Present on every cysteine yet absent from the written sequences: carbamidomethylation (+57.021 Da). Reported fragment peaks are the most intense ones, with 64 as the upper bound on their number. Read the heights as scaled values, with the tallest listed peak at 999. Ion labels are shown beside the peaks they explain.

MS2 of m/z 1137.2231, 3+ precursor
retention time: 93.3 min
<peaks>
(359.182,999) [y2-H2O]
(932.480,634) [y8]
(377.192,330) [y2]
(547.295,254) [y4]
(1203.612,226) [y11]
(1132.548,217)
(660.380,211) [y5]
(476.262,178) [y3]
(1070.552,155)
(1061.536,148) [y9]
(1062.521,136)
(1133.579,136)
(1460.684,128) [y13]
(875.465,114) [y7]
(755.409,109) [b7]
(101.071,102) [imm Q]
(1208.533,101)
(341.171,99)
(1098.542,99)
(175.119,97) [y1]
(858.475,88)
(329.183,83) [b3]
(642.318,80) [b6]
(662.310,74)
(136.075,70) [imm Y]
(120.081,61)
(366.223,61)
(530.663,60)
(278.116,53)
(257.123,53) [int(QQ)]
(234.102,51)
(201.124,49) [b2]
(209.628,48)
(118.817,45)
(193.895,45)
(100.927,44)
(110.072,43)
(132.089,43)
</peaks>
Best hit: SLQQQGITNVLVDGM[Oxidation]DYAEQAAEGSQLAVW[Oxidation]R - 0.40
Neutral mass: 3408.647 Da

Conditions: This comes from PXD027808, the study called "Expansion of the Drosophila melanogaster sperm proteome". Organism of origin: Drosophila melanogaster. Conditions of this sample: strain: w1118; material: sperm from seminal vesicles; time: 7 days old; medium: cornmeal medium. Protein cleavage by trypsin. Mass spectrometer used: Q Exactive.